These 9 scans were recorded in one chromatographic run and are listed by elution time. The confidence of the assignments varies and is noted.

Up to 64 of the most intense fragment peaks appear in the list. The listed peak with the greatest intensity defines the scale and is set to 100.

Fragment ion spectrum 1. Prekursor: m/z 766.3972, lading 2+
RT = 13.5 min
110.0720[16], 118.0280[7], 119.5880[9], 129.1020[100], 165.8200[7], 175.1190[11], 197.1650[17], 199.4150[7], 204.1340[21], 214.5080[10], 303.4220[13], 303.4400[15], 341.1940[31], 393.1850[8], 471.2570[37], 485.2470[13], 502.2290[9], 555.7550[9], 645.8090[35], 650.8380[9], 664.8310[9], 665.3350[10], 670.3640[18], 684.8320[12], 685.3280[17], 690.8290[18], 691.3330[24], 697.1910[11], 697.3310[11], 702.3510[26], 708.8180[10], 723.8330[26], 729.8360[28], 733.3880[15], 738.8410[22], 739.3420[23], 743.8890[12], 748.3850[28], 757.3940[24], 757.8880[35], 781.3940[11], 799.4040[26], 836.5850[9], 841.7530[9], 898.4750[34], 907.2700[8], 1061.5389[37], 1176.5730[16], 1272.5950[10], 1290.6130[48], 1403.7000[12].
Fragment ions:
* 204.1340 = y2
* 341.1940 = y3
* 485.2470 = y5
* 670.3640 = y6
* 799.4040 = y7
* 898.4750 = y8
* 1061.5389 = y9
* 1176.5730 = y10
* 1290.6130 = y11
* 645.8090 = y11 2+
* 1403.7000 = y12
* 702.3510 = y12 2+
* 471.2570 = b4
* 733.3880 = b6
* 664.8310 = b11 2+
* 129.1020 = y1-H2O
* 781.3940 = y7-H2O
* 1272.5950 = y11-H2O
* 684.8320 = b12-NH3 2+
* 757.3940 = precursor-H2O 2+
* 757.8880 = precursor-NH3 2+
* 110.0720 = Imm-H
* 665.3350 = b11 2+ isotope
* 685.3280 = b12-NH3 2+ isotope
Candidate peptides:
1. KINDYVEK(+57.02)GSHGK	75%
Observed mass: 1530.780 Da

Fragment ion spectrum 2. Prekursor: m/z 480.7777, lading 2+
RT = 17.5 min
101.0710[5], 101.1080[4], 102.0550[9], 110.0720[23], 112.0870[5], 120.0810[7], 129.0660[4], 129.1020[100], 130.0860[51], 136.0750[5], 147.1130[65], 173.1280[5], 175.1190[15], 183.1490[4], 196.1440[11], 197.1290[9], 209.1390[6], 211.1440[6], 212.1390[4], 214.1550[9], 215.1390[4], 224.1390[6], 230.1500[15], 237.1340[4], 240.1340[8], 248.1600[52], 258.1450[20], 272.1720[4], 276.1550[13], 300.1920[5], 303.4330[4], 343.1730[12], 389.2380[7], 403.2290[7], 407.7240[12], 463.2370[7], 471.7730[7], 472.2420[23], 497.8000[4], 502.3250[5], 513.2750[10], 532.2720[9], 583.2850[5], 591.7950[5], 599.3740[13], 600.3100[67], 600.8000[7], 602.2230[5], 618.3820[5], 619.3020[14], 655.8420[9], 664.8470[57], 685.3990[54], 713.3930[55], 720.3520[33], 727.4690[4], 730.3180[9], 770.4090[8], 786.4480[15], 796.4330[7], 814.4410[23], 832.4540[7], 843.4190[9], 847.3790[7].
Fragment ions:
* 147.1130 = y1
* 248.1600 = y2
* 618.3820 = y6
* 343.1730 = b3
* 600.3100 = b6
* 713.3930 = b7
* 814.4410 = b8
* 407.7240 = b8 2+
* 129.1020 = y1-H2O
* 130.0860 = y1-NH3
* 230.1500 = y2-H2O
* 583.2850 = b6-NH3
* 796.4330 = b8-H2O
* 685.3990 = a7
* 786.4480 = a8
* 471.7730 = precursor-H2O 2+
* 240.1340 = int LSG-H2O
* 258.1450 = int LSG
* 101.1080 = Imm-K
* 112.0870 = Imm-R-NH3
Candidate peptides:
1. RADLSGITK	95%
Mods: none; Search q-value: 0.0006; Observed mass: 959.541 Da

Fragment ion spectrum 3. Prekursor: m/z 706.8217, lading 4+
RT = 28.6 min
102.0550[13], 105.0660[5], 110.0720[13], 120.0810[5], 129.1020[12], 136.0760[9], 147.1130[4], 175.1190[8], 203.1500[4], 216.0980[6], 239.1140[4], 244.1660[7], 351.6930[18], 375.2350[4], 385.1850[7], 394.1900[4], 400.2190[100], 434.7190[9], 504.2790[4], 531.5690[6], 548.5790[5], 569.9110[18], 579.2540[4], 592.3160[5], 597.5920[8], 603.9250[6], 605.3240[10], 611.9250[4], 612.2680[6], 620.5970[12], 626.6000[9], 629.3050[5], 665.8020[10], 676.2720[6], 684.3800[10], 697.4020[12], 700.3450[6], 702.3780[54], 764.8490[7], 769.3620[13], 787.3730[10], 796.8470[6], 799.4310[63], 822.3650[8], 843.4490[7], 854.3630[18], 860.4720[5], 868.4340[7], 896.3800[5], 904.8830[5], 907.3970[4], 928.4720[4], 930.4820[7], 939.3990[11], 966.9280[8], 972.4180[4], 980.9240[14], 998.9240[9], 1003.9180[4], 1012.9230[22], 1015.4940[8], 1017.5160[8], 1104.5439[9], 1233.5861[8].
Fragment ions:
* 175.1190 = y1
* 375.2350 = y3
* 504.2790 = y4
* 605.3240 = y5
* 702.3780 = y6
* 351.6930 = y6 2+
* 799.4310 = y7
* 400.2190 = y7 2+
* 928.4720 = y8
* 676.2720 = b6
* 665.8020 = b11 2+
* 796.8470 = b13 2+
* 531.5690 = b13 3+
* 854.3630 = b14 2+
* 569.9110 = b14 3+
* 904.8830 = b15 2+
* 1012.9230 = b17 2+
* 896.3800 = b15-NH3 2+
* 939.3990 = b16-H2O 2+
* 1003.9180 = b17-H2O 2+
* 102.0550 = Imm-E
* 110.0720 = Imm-H
* 120.0810 = Imm-F
Candidate peptides:
1. AEM(+15.99)GRN(+0.98)RDFVHFDDTSEPPTETVR as its M+1 isotope	90%
Mods: oxidation on M3 and deamidation on N6; Observed mass: 2823.258 Da (M+1 peak)

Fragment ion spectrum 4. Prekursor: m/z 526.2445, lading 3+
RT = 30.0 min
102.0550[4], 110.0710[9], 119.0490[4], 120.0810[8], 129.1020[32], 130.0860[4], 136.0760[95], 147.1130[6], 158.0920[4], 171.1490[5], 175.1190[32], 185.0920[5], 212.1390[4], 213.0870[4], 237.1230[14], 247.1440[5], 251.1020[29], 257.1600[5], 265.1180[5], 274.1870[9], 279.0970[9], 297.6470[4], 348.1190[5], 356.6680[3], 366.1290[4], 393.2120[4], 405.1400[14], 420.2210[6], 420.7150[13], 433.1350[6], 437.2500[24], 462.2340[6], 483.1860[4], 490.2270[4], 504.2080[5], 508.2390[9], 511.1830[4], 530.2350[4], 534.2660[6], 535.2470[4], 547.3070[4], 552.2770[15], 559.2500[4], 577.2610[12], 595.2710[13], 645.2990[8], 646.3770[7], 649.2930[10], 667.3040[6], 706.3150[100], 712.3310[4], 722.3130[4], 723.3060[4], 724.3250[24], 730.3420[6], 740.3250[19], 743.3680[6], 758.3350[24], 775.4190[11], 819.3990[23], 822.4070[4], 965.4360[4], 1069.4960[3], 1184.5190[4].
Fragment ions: no ion series assigned
Candidate peptides: unassigned
Observed mass: 1575.712 Da

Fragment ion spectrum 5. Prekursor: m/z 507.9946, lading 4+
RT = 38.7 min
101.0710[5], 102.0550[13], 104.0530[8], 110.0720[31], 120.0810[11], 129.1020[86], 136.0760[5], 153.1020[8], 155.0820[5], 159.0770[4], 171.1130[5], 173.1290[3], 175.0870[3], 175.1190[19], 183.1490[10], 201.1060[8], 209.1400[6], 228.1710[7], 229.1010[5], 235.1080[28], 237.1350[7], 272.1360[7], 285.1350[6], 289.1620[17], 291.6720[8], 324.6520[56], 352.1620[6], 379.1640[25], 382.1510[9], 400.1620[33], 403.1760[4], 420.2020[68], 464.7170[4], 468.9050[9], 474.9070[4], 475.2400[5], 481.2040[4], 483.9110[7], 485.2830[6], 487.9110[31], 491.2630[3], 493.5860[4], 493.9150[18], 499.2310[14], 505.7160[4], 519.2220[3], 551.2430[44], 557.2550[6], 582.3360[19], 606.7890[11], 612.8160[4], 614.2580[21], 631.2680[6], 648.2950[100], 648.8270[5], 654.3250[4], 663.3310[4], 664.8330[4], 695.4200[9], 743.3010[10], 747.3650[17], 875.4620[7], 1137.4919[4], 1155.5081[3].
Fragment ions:
* 175.1190 = y1
* 289.1620 = y2
* 420.2020 = y3
* 551.2430 = y4
* 648.2950 = y5
* 324.6520 = y5 2+
* 747.3650 = y6
* 875.4620 = y7
* 400.1620 = b3
* 499.2310 = b4
* 614.2580 = b5
* 743.3010 = b6
* 493.5860 = b13 3+
* 272.1360 = y2-NH3
* 403.1760 = y3-NH3
* 631.2680 = y5-NH3
* 382.1510 = b3-H2O
* 519.2220 = b9-H2O 2+
* 1137.4919 = b10-NH3
* 235.1080 = a2
* 201.1060 = int PM-CO
* 209.1400 = int HV-CO
* 228.1710 = int VK
* 229.1010 = int PM
* 237.1350 = int HV
* 285.1350 = int FH
* 352.1620 = int HVD
* 481.2040 = int HVDE
* 101.0710 = Imm-Q
* 102.0550 = Imm-E
* 104.0530 = Imm-M
* 110.0720 = Imm-H
* 120.0810 = Imm-F
Candidate peptides:
1. DFHVDEQTT(-18.01)VKVPMMNR	45%
2. DFHVDEQT(-18.01)TVKVPMMNR	40%
Observed mass: 2027.949 Da

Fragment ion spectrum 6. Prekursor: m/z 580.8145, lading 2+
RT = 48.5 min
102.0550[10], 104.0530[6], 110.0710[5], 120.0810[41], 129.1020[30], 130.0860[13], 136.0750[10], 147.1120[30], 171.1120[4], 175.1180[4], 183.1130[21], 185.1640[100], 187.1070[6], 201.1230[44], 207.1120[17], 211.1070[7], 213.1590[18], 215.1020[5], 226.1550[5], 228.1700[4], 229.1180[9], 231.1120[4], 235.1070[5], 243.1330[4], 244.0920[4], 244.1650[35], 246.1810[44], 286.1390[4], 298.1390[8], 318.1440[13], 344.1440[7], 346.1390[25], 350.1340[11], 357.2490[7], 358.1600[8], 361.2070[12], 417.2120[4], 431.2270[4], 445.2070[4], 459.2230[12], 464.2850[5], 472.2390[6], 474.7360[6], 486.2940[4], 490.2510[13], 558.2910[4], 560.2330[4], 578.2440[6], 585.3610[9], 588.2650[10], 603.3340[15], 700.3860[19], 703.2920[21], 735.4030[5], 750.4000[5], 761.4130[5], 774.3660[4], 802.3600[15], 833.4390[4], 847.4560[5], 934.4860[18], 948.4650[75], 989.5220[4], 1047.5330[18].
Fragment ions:
* 147.1120 = y1
* 246.1810 = y2
* 361.2070 = y3
* 490.2510 = y4
* 603.3340 = y5
* 750.4000 = y6
* 833.4390 = y7
* 948.4650 = y8
* 474.7360 = y8 2+
* 1047.5330 = y9
* 213.1590 = b2
* 558.2910 = b5
* 129.1020 = y1-H2O
* 130.0860 = y1-NH3
* 228.1700 = y2-H2O
* 472.2390 = y4-H2O
* 185.1640 = a2
* 187.1070 = int VD-CO
* 215.1020 = int VD
* 231.1120 = int T(-18.01)F
* 243.1330 = int LE
* 298.1390 = int VDT(-18.01)
* 344.1440 = int EDV
* 346.1390 = int DT(-18.01)F
* 358.1600 = int LED
* 445.2070 = int VDT(-18.01)F
* 459.2230 = int DT(-18.01)FL
* 102.0550 = Imm-E
* 120.0810 = Imm-F
Candidate peptides:
1. LVDT(-18.01)FLEDVK	65%
2. LVD(-18.01)TFLEDVK	25%
Observed mass: 1159.614 Da

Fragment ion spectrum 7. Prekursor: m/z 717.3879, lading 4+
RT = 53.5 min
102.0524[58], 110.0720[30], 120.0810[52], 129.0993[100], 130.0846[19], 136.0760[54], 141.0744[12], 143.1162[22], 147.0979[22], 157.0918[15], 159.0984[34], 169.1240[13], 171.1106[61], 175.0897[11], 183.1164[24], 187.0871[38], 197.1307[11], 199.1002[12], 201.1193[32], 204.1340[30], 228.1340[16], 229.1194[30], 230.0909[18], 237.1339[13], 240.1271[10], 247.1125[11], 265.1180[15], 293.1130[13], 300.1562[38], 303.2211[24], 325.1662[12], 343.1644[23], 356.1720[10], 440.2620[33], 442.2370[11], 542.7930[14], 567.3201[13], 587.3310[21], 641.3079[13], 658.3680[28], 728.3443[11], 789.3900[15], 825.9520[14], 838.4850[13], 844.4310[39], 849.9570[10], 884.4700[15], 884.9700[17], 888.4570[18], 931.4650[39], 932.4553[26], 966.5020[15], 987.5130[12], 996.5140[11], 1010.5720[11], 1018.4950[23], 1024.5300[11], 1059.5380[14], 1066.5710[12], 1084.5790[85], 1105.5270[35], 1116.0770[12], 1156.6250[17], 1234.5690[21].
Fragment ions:
* 442.2370 = y4
* 789.3900 = y7
* 888.4570 = y8
* 1084.5790 = y10
* 542.7930 = y10 2+
* 825.9520 = y15 2+
* 1010.5720 = y19 2+
* 1156.6250 = y21 2+
* 229.1194 = b2
* 343.1644 = b4
* 130.0846 = y1-NH3
* 1066.5710 = y10-H2O
* 228.1340 = int GGL
* 300.1562 = int VAE
* 110.0720 = Imm-H
* 120.0810 = Imm-F
* 136.0760 = Imm-Y
Candidate peptides:
1. LDGGLVYEAGLKPNNLKPVVAEFHGTK	90%
Mods: none; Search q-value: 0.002; Observed mass: 2865.522 Da

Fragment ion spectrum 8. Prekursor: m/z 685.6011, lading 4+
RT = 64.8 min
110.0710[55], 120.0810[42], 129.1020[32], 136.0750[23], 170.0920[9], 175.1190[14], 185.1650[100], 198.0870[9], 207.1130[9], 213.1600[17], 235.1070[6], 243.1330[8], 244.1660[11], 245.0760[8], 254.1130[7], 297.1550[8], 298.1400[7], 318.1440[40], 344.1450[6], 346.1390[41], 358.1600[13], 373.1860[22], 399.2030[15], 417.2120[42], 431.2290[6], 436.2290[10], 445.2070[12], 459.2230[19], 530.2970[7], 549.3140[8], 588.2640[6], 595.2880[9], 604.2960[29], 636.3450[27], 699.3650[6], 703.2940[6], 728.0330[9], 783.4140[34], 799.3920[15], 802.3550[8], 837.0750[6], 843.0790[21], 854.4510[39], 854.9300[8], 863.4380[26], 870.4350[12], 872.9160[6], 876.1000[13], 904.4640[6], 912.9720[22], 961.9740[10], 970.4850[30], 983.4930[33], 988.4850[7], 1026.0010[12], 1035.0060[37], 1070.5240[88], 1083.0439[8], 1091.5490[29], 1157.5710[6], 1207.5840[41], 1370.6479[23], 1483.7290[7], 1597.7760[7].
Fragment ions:
* 175.1190 = y1
* 436.2290 = y3
* 549.3140 = y4
* 636.3450 = y5
* 783.4140 = y6
* 854.4510 = y7
* 983.4930 = y8
* 1070.5240 = y9
* 1207.5840 = y10
* 604.2960 = y10 2+
* 1370.6479 = y11
* 1483.7290 = y12
* 1597.7760 = y13
* 799.3920 = y13 2+
* 863.4380 = y14 2+
* 912.9720 = y15 2+
* 970.4850 = y16 2+
* 1035.0060 = y17 2+
* 1091.5490 = y18 2+
* 728.0330 = y18 3+
* 843.0790 = y21 3+
* 876.1000 = y22 3+
* 213.1600 = b2
* 595.2880 = y10-H2O 2+
* 854.9300 = y14-NH3 2+
* 904.4640 = y15-NH3 2+
* 961.9740 = y16-NH3 2+
* 1026.0010 = y17-H2O 2+
* 1083.0439 = y18-NH3 2+
* 870.4350 = b15-NH3 2+
* 185.1650 = a2
* 207.1130 = int FS-CO
* 235.1070 = int FS
* 243.1330 = int LE
* 245.0760 = int ED
* 298.1400 = int VD(-18.01)T
* 344.1450 = int EDV
* 346.1390 = int D(-18.01)TF
* 358.1600 = int LED
* 445.2070 = int VD(-18.01)TF
* 459.2230 = int D(-18.01)TFL
* 110.0710 = Imm-H
* 120.0810 = Imm-F
* 136.0750 = Imm-Y
Candidate peptides:
1. LVD(-18.01)TFLEDVKNLYHSEAFSINFR	45%
2. LVDT(-18.01)FLEDVKNLYHSEAFSINFR	40%
Observed mass: 2738.375 Da

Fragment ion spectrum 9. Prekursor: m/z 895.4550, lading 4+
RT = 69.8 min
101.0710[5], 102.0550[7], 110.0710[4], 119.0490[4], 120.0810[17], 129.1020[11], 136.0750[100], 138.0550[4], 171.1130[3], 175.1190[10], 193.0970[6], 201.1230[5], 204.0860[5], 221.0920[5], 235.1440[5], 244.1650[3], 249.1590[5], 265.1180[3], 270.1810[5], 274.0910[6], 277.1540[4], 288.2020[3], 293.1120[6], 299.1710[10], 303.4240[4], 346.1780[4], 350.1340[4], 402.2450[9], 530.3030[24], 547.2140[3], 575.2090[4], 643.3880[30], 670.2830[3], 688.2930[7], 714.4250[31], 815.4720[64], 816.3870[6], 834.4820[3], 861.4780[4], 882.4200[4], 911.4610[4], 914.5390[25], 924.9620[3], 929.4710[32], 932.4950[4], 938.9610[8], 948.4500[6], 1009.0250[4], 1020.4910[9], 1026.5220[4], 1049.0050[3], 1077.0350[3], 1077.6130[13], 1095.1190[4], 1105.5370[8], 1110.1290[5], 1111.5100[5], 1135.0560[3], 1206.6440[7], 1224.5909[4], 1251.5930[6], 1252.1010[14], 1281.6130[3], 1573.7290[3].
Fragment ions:
* 175.1190 = y1
* 288.2020 = y2
* 402.2450 = y3
* 530.3030 = y4
* 643.3880 = y5
* 714.4250 = y6
* 815.4720 = y7
* 914.5390 = y8
* 1077.6130 = y9
* 1206.6440 = y10
* 575.2090 = b6
* 688.2930 = b7
* 816.3870 = b8
* 929.4710 = b9
* 1026.5220 = b10
* 882.4200 = b16 2+
* 938.9610 = b17 2+
* 1020.4910 = b18 2+
* 1077.0350 = b19 2+
* 1105.5370 = b20 2+
* 1251.5930 = b22 2+
* 670.2830 = b7-H2O
* 911.4610 = b9-H2O
* 547.2140 = a6
* 171.1130 = int LG
* 193.0970 = int GY-CO
* 201.1230 = int VT
* 221.0920 = int GY
* 249.1590 = int LY-CO
* 265.1180 = int YE-CO
* 277.1540 = int LY
* 293.1120 = int YE
* 350.1340 = int GYE
* 101.0710 = Imm-Q
* 102.0550 = Imm-E
* 120.0810 = Imm-F
* 136.0750 = Imm-Y
* 1252.1010 = b22 2+ isotope
Candidate peptides:
1. D(-18.01)SADGFLKIPSKMDFELYLGYEYVTALQNLR	35%
2. DSAD(-18.01)GFLKIPSKMDFELYLGYEYVTALQNLR	35%
3. DS(-18.01)ADGFLKIPSKMDFELYLGYEYVTALQNLR	20%
Observed mass: 3577.791 Da

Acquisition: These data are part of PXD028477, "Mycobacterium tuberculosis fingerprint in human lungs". Species in the dataset: Homo sapiens and Mycobacterium tuberculosis H37Rv. EBC lyophilised; 35 µg protein in 5% SDS, TCEP/chloroacetamide, S-Trap trypsin digestion; nanoLC C18 50 cm, 60 min gradient, Q Exactive HF-X DDA top12 HCD; Mascot search against human and M. tuberculosis H37Rv. Experimental condition: material: exhaled breath condensate; extract: total protein, trypsin digest. The digesting enzyme was trypsin. Run on Q Exactive HF-X.